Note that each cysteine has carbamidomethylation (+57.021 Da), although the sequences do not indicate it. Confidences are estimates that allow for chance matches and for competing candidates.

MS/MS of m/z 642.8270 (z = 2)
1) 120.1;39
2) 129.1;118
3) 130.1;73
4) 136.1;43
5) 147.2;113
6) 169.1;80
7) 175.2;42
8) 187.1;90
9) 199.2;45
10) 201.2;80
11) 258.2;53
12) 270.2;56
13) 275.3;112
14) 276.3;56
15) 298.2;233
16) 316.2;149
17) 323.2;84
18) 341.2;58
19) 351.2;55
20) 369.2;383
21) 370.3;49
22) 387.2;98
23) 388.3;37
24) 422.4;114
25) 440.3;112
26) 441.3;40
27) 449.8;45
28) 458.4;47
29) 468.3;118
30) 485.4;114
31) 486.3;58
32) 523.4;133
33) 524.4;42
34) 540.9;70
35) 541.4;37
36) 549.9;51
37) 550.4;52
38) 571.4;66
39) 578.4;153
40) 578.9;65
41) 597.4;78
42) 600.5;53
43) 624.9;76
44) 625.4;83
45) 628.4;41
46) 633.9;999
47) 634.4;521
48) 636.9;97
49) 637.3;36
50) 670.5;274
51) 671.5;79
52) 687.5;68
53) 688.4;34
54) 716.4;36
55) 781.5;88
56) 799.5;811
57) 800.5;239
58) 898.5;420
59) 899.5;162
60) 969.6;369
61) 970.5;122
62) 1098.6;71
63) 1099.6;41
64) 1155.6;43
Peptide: EGEAVEFTFKK
Match confidence: 99%
Matched intensity: 75% | Residues the ladder does not order: none
Ion assignments: 120.1 [imm(F)], 129.1 [y1-H2O], 147.2 [y1], 169.1 [b2-H2O], 187.1 [b2], 258.2 [y2-NH3], 275.3 [y2], 298.2 [b3-H2O], 316.2 [b3], 369.2 [b4-H2O], 370.3 [b4-H2O iso1], 387.2 [b4], 388.3 [b4 iso1], 422.4 [y3], 449.8 [y7++], 458.4 [a5], 468.3 [b5-H2O], 485.4 [y8++], 486.3 [b5], 523.4 [y4], 524.4 [y4 iso1], 549.9 [y9++], 578.4 [y10++], 597.4 [b6-H2O], 633.9 [parent-H2O++], 670.5 [y5], 671.5 [y5 iso1], 781.5 [y6-H2O], 799.5 [y6], 800.5 [y6 iso1], 898.5 [y7], 899.5 [y7 iso1], 969.6 [y8], 970.5 [y8 iso1], 1098.6 [y9], 1099.6 [y9 iso1], 1155.6 [y10]

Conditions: The biological material was derived from Homo sapiens. Protease for the digest: trypsin. Which instrument and fragmentation? Orbitrap Fusion Lumos and HCD. Fragments were measured at unit resolution, so match them within 0.5 m/z.